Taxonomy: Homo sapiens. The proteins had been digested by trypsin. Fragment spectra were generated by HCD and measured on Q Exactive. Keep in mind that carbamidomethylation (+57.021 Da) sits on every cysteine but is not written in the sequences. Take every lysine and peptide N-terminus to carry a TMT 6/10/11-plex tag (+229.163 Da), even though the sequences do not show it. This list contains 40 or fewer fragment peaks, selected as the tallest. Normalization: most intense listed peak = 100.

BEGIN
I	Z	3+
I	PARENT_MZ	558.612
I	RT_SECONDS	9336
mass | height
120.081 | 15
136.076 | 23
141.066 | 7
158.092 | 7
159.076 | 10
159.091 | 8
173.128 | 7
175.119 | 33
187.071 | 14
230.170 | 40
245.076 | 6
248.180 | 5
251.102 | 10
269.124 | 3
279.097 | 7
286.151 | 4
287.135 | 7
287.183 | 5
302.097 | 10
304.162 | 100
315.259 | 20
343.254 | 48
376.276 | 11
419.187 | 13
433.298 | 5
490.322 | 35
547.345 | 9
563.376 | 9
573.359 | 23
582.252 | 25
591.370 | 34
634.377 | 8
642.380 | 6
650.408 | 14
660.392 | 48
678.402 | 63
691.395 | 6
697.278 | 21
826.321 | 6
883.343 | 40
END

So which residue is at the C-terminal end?
R (arginine).

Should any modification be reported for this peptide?
None.

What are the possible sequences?
IFTSIGEDYDER
How sure: 99%

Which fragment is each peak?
[(175.119, "y1"), (304.162, "y2"), (419.187, "y3"), (582.252, "y4"), (697.278, "y5"), (826.321, "y6"), (883.343, "y7"), (343.254, "b1"), (490.322, "b2"), (591.370, "b3"), (678.402, "b4"), (158.092, "y1-NH3"), (286.151, "y2-H2O"), (287.135, "y2-NH3"), (573.359, "b3-H2O"), (660.392, "b4-H2O"), (315.259, "a1"), (563.376, "a3"), (650.408, "a4"), (159.076, "int GE-CO"), (187.071, "int GE"), (245.076, "int ED"), (251.102, "int DY-CO"), (279.097, "int DY"), (302.097, "int GED"), (120.081, "imm F"), (136.076, "imm Y"), (230.170, "intact tag")]

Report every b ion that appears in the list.
b1, b2, b3 and b4.